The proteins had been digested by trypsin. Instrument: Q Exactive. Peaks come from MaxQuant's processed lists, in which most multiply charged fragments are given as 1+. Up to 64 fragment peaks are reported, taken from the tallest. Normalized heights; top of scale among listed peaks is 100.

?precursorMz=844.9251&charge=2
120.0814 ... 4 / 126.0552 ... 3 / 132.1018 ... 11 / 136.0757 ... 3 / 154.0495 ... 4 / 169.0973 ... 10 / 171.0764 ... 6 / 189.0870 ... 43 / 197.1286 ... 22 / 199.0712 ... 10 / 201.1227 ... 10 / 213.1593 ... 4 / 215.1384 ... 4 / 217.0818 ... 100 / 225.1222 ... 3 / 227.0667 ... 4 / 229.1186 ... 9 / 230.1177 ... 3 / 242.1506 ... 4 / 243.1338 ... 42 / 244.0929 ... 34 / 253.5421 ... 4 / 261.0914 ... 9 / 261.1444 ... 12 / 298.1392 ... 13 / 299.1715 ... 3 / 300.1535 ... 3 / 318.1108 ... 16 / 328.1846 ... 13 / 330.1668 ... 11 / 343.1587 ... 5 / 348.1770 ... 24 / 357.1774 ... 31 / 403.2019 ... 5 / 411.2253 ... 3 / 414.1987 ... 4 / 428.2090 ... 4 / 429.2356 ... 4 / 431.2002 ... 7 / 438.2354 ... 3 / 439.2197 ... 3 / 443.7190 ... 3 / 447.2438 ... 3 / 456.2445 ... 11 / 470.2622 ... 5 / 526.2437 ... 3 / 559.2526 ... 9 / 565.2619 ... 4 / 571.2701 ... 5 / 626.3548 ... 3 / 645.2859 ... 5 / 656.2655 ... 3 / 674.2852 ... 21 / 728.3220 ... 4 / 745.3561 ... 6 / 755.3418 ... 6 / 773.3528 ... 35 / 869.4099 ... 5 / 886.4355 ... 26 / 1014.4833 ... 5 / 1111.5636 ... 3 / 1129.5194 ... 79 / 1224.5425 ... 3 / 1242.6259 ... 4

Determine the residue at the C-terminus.
L/I, that is, leucine or isoleucine.

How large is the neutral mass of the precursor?
In daltons, 1687.836, from (m/z − 1.00728) × 2.

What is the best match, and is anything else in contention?
MEGLQDVIQDIVSEI (confidence 99%)

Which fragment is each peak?
132.1018  y1
189.0870  SE-28 internal
199.0712  SE-18 internal
201.1227  DI-28 internal
213.1593  VI internal
217.0818  SE internal
229.1186  DI internal
242.1506  LQ internal
243.1338  y2-18
244.0929  QD internal
261.0914  b2
261.1444  y2
299.1715  GLQ internal
300.1535  EGL internal
318.1108  b3
328.1846  DVI internal
330.1668  y3-18
343.1587  QDV internal
348.1770  y3
357.1774  LQD internal
403.2019  a4
414.1987  GLQD internal
429.2356  y4-18
431.2002  b4
447.2438  y4
456.2445  LQDV internal
470.2622  IQDI internal
559.2526  b5
656.2655  b6-18
674.2852  b6
745.3561  a7
755.3418  b7-18
773.3528  b7
869.4099  b8-17
886.4355  b8
1014.4833  b9
1129.5194  b10
1242.6259  b11

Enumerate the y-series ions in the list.
y1, y2, y3 and y4.